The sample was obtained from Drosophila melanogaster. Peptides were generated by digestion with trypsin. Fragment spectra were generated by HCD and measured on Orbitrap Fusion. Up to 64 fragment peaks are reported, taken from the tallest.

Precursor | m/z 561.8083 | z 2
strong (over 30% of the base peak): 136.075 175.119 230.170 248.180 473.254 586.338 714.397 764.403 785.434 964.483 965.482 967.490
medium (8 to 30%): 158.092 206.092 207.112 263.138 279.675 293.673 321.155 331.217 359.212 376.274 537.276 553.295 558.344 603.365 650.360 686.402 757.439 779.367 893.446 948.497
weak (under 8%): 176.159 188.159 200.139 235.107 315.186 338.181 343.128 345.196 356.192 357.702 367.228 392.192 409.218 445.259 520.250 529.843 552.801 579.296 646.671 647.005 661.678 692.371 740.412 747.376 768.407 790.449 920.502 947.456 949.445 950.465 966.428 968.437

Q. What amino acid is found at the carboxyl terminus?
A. R (arginine).

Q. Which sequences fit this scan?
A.
1. [+229.1629]-ENIQAYR	99%

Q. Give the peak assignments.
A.
- 175.119: y1
- 714.397: b4
- 473.254: b2
- 785.434: b5
- 230.170: tag ion
- 586.338: b3
- 136.075: immonium Y
- 764.403: y6
- 558.344: a3
- 321.155: y2-NH3
- 359.212: b1
- 158.092: y1-NH3
- 331.217: a1
- 650.360: y5
- 537.276: y4
- 686.402: a4
- 757.439: a5
- 948.497: b6
- 553.295: precursor-NH3++
- 207.112: internal-AY-CO
- 338.181: y2
- 920.502: a6
- 409.218: y3
- 392.192: y3-NH3
- 768.407: b5-NH3
- 747.376: y6-NH3
- 445.259: a2
- 520.250: y4-NH3
- 356.192: internal-NIQ
- 552.801: precursor-H2O++
- 235.107: internal-AY

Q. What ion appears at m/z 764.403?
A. The ion y6 accounts for m/z 764.403: the last 6 residues (NIQAYR), charge 1+.

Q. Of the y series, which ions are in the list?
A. y1, y2, y3, y4, y5 and y6.

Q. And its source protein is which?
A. Tubulin-specific chaperone D (Tbcd, Q9VQ78), residues 801 to 807.